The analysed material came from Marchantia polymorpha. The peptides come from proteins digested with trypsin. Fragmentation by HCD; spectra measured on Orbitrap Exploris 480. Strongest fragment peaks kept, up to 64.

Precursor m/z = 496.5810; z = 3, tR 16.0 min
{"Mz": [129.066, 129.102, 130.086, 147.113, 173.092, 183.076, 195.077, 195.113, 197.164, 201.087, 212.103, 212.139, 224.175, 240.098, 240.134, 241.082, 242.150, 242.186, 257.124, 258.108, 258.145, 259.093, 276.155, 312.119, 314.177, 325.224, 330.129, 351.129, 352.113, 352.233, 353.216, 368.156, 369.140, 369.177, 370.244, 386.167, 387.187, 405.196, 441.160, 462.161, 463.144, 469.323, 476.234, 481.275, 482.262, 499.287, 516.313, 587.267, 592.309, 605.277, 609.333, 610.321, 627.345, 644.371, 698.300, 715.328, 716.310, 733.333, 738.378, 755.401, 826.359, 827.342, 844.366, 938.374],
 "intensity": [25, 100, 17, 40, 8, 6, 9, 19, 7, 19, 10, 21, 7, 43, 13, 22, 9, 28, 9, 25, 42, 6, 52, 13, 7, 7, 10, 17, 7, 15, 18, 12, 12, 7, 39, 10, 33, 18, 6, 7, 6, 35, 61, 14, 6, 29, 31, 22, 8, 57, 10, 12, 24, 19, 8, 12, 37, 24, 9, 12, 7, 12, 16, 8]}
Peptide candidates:
1. KLQEQQQEAEEK	0.99
Calculated monoisotopic mass: 1486.7264 Da | Error: -3.5 ppm | Matched intensity: 76% | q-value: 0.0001 | Observed mass: 1486.721 Da
Matched peaks:
- 129.10: y1-H2O
- 476.23: y4
- 605.28: y5
- 276.16: y2
- 240.10: QE-H2O internal
- 258.15: y2-H2O
- 147.11: y1
- 370.24: b3
- 716.31: y6-NH3
- 387.19: y3-H2O
- 499.29: b4
- 242.19: b2
- 258.11: QE internal
- 733.33: y6
- 627.35: b5
- 241.08: EE-H2O internal
- 587.27: y5-H2O
- 201.09: EA internal
- 405.20: y3
- 353.22: b3-NH3
- 130.09: y1-NH3
- 844.37: y7-NH3
- 352.23: b3-H2O
- 481.28: b4-H2O
- 312.12: EAE-H2O internal
- 715.33: y6-H2O
- 755.40: b6
- 610.32: b5-NH3
- 368.16: QEQ-H2O internal
- 330.13: EAE internal
- 386.17: QEQ internal
- 609.33: b5-H2O
- 738.38: b6-NH3
- 242.15: LQ internal
- 257.12: QQ internal
- 173.09: EA-CO internal
- 224.18: b2-H2O
- 314.18: b5(2+)
- 482.26: b4-NH3
- 259.09: EE internal
- 183.08: EA-H2O internal